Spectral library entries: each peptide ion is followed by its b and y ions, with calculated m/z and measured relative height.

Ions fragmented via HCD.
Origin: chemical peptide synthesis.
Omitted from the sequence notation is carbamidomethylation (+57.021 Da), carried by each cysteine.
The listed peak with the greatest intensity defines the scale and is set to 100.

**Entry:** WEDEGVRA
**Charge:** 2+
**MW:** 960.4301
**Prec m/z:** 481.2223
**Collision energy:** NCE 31
    246.156|9.6 (y2)
    316.129|8.0 (b2)
    345.224|3.4 (y3)
    402.246|40.7 (y4)
    431.156|3.5 (b3)
    531.289|40.9 (y5)
    646.315|100.0 (y6)
    775.358|81.5 (y7)

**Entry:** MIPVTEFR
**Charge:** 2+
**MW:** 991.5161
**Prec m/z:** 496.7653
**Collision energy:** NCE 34
    175.119|6.5 (y1)
    245.132|7.8 (b2)
    322.187|21.9 (y2)
    374.703|36.9 (y6^2)
    451.230|4.4 (y3)
    552.278|73.5 (y4)
    651.346|34.2 (y5)
    748.399|100.0 (y6)
    861.483|1.1 (y7)

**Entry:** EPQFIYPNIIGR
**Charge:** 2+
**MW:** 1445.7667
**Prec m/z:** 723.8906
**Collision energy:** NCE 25
    175.119|1.0 (y1)
    227.103|1.4 (b2)
    232.140|9.7 (y2)
    335.206|1.7 (y6^2)
    345.224|8.8 (y3)
    355.161|2.9 (b3)
    416.737|2.7 (y7^2)
    458.309|1.8 (y4)
    473.279|0.2 (y8^2)
    502.230|5.2 (b4)
    546.814|0.9 (y9^2)
    572.352|2.5 (y5)
    610.843|2.9 (y10^2)
    615.314|6.3 (b5)
    659.369|6.3 (y11^2)
    669.404|84.1 (y6)
    778.377|2.8 (b6)
    832.468|100.0 (y7)
    945.552|31.2 (y8)
    1092.620|13.8 (y9)
    1102.557|0.4 (b9)
    1215.641|0.3 (b10)
    1220.679|3.8 (y10)

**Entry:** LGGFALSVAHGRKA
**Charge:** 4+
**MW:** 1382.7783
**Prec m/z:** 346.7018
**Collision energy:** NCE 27
    171.113|9.3 (b2)
    218.150|10.6 (y2)
    228.134|17.5 (b3)
    284.669|38.8 (y5^2)
    320.188|51.7 (y6^2)
    369.722|22.8 (y7^2)
    375.203|7.4 (b4)
    413.238|100.0 (y8^2)
    431.272|30.9 (y4)
    446.240|14.4 (b5)
    469.780|22.0 (y9^2)
    505.299|10.5 (y10^2)
    568.331|33.3 (y5)
    639.369|38.8 (y6)
    738.437|2.5 (y7)
    825.469|3.3 (y8)

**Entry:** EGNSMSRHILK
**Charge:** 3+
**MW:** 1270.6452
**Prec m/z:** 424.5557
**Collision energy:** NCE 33
    147.113|100.0 (y1)
    187.071|4.1 (b2)
    255.674|4.3 (y4^2)
    260.197|60.2 (y2)
    333.724|3.5 (y5^2)
    373.281|11.5 (y3)
    377.240|46.4 (y6^2)
    442.760|35.0 (y7^2)
    486.276|61.0 (y8^2)
    510.340|9.8 (y4)
    543.298|12.8 (y9^2)
    571.809|18.7 (y10^2)
    666.441|2.5 (y5)
    753.473|12.9 (y6)
    884.513|3.6 (y7)

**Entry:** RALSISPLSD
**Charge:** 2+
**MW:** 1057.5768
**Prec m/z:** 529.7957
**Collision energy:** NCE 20
    134.045|6.0 (y1)
    221.077|95.1 (y2)
    228.146|0.7 (b2)
    314.692|1.2 (b6^2)
    334.161|1.2 (y3)
    341.230|3.0 (b3)
    363.219|28.6 (b7^2)
    419.761|30.4 (b8^2)
    428.262|1.8 (b4)
    431.214|68.7 (y4)
    463.277|62.8 (b9^2)
    518.246|23.5 (y5)
    541.346|31.1 (b5)
    628.378|100.0 (b6)
    631.330|0.9 (y6)
    718.362|1.3 (y7)
    725.430|0.4 (b7)
    831.446|0.4 (y8)
    838.515|95.5 (b8)
    925.547|4.2 (b9)

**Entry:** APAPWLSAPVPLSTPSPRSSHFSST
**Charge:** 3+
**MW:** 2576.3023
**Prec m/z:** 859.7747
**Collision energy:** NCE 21
    169.097|17.4 (b2)
    207.098|5.0 (y2)
    240.134|24.2 (b3)
    294.130|3.3 (y3)
    337.187|6.9 (b4)
    441.198|9.7 (y4)
    503.241|2.3 (y9^2)
    523.266|12.8 (b5)
    578.257|3.4 (y5)
    595.283|36.4 (y11^2)
    636.350|40.5 (b6)
    645.807|10.8 (y12^2)
    689.323|10.5 (y13^2)
    723.382|12.0 (b7)
    794.392|100.0 (y15^2)
    843.926|2.6 (y16^2)
    892.452|86.6 (y17^2)
    913.502|2.8 (b18^2)
    927.971|33.2 (y18^2)
    971.487|83.8 (y19^2)
    990.541|50.8 (b10)
    1005.475|4.8 (y9)
    1028.029|29.2 (y20^2)
    1069.063|21.2 (b21^2)
    1092.507|3.0 (y10)
    1121.069|5.3 (y21^2)
    1142.597|8.0 (b22^2)
    1169.595|32.8 (y22^2)
    1189.560|53.2 (y11)
    1205.114|14.1 (y23^2)
    1290.607|6.3 (y12)
    1377.639|10.0 (y13)
    1388.757|7.1 (b14)
    1490.723|3.3 (y14)
    1587.776|9.9 (y15)

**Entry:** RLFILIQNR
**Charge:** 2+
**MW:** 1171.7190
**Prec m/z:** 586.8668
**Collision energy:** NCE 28
    175.119|100.0 (y1)
    530.345|11.1 (b4)
    643.429|40.7 (b5)
    756.513|46.9 (b6)
    884.572|17.0 (b7)
    903.541|30.1 (y7)
    998.615|37.9 (b8)
    1016.625|74.8 (y8)